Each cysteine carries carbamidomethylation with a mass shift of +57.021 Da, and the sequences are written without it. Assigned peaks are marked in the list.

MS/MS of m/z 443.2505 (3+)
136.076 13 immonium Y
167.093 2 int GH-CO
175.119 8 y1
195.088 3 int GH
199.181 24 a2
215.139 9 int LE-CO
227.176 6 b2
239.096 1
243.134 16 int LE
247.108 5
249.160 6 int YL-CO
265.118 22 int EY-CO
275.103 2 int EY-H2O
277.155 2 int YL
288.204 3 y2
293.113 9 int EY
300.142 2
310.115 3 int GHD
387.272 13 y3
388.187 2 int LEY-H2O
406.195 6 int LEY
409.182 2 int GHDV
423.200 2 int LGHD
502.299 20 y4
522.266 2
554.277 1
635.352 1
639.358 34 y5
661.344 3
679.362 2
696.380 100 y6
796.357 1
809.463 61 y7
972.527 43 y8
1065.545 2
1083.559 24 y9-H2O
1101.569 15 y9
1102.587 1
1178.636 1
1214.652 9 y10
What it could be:
- ILEYLGHDVLR - 0.99
PTMs: none; Precursor mass error: +0.1 ppm; Matched intensity: 95%; Protein match: Probable arginine--tRNA ligase, cytoplasmic (LOC113497820, A0A7E5VYG1); Location: 246-256; Neutral mass: 1326.730 Da; Order not fixed by the main ion series: none

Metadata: Organisms in this study: Spodoptera frugiperda and Trichoplusia ni. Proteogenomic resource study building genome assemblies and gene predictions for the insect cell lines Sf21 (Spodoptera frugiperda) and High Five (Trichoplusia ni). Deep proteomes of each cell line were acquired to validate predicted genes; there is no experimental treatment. The sample: strain: High Five; material: cells; extract: tryptic peptides, high pH reversed-phase prefractionated; method: MaxQuant Andromeda peak list, HCD FTMS. The peptides come from proteins digested with trypsin. Where isotope peaks gave a fragment's charge, it was converted to its singly charged m/z.